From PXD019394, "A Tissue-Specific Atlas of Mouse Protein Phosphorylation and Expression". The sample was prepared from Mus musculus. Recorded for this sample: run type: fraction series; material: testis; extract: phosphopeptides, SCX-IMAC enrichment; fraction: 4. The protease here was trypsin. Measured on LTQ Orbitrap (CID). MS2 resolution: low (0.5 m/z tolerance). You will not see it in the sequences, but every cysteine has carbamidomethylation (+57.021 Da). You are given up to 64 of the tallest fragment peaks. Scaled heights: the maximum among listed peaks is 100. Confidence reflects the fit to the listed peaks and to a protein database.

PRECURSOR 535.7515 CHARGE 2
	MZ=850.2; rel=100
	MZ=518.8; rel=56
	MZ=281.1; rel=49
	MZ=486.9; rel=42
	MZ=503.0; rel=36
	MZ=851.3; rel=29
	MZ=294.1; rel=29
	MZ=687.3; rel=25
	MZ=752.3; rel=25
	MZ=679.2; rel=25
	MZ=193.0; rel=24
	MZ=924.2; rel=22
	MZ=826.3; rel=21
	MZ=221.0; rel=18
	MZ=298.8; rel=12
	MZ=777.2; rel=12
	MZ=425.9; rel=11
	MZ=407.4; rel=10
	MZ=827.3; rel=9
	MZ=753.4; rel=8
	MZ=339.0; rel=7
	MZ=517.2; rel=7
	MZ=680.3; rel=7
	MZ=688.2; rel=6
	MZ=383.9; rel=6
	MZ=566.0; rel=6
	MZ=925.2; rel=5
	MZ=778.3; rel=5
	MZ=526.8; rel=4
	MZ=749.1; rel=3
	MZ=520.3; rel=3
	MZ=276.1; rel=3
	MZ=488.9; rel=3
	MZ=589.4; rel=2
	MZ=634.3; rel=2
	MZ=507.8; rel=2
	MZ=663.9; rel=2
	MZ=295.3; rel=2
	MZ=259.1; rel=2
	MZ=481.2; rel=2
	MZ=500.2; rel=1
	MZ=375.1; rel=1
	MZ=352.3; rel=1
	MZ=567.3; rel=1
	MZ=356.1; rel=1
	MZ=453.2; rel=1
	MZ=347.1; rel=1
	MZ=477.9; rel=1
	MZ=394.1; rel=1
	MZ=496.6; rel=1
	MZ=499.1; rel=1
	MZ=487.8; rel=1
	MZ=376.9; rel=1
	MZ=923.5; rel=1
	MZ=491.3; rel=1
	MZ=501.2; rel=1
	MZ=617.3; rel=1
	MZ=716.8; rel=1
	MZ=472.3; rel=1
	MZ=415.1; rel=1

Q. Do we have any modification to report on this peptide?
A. Yes, namely phosphorylation on S4.

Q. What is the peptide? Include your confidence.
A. GYYS(ph)LIFK 0.99

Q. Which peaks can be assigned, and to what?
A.
y2 294.1
y3 407.4
y4 520.3
y5 687.3
y6 850.2
y6^2+ 425.9
b2 221.0
b3 383.9
b6 777.2
b7 924.2
y2-H2O 276.1
y5-H3PO4 589.4
y6-H3PO4 752.3
b5-H3PO4 566.0
b6-H3PO4 679.2
b7-H3PO4 826.3
a2 193.0
a6 749.1
parent-H3PO4^2+ 486.9
parent-H2O^2+ 526.8
b6-H3PO4 M+1 680.3
y5 M+1 688.2
y6-H3PO4 M+1 753.4
b6 M+1 778.3
b7-H3PO4 M+1 827.3
y6 M+1 851.3
b7 M+1 925.2